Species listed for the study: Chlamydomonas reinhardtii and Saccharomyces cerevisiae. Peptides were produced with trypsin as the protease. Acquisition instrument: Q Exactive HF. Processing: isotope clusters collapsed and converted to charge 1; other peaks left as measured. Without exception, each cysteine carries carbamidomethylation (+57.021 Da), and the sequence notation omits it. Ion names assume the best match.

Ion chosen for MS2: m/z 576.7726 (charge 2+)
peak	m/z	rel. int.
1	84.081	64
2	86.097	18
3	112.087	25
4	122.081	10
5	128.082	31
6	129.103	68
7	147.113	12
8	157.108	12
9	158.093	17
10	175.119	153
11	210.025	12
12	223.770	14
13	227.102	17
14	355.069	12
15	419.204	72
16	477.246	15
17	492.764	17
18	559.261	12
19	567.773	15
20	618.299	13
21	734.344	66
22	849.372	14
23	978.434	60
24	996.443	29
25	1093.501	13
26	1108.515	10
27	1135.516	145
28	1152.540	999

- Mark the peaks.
  175.12 -> y1 +R | 734.34 -> y7 | 849.37 -> y8 +D | 996.44 -> y9 +F | 419.20 -> b3 +RFD | 618.30 -> b5 +AQ | 978.43 -> b9 | 157.11 -> y1-H2O | 158.09 -> y1-NH3 | 567.77 -> precursor-H2O²⁺ | 1152.54 -> precursor | 112.09 -> immonium R-NH3

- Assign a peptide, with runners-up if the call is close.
  RFDAQTGSDR (prob. 0.99)

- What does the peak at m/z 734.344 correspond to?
  m/z 734.344, ion y7, the last 7 residues (AQTGSDR), charge 1+.

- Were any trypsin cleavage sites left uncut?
  1 left uncut: after R1.

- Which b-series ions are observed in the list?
  b3, b5 and b9.

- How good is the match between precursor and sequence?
  Expected m/z 576.7733; deviation -1.1 ppm.